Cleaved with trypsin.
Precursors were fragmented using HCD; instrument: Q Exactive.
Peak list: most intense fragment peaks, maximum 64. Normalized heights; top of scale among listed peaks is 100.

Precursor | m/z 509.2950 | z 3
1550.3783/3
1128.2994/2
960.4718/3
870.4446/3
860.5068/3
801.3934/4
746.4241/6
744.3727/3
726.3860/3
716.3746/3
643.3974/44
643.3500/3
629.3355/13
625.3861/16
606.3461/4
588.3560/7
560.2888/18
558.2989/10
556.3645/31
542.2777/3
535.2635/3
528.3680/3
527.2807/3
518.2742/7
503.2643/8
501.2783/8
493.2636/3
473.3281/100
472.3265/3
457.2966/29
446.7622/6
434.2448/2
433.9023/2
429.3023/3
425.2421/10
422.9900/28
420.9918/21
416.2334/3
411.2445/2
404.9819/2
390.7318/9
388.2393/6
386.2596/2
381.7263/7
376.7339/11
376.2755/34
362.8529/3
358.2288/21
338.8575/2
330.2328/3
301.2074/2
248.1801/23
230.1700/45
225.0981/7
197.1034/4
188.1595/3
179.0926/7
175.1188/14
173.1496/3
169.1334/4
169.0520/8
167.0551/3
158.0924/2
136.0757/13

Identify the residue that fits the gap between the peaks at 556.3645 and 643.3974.
The two peaks differ by 87.0329; this matches serine (S), residue mass 87.0320.

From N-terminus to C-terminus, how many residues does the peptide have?
A total of 10 residues.

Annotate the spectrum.
376.2755 y1 +K[+229.1629]; 473.3281 y2 +P; 588.3560 y3 +D; 746.4241 y5 +SA; 358.2288 b1 +[+229.1629]-Q; 457.2966 b2 +V; 556.3645 b3 +V; 643.3974 b4 +S; 390.7318 b5^2 +H; 434.2448 b6^2 +S; 527.2807 b8^2 +AD; 625.3861 b4-H2O; 381.7263 b5-H2O^2; 425.2421 b6-H2O^2; 518.2742 b8-H2O^2; 330.2328 a1; 429.3023 a2; 528.3680 a3; 197.1034 int(SH-CO); 225.0981 int(SH); 230.1700 tag ion

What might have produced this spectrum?
[+229.1629]-QVVSHSADPK[+229.1629]
Assignment confidence: almost certain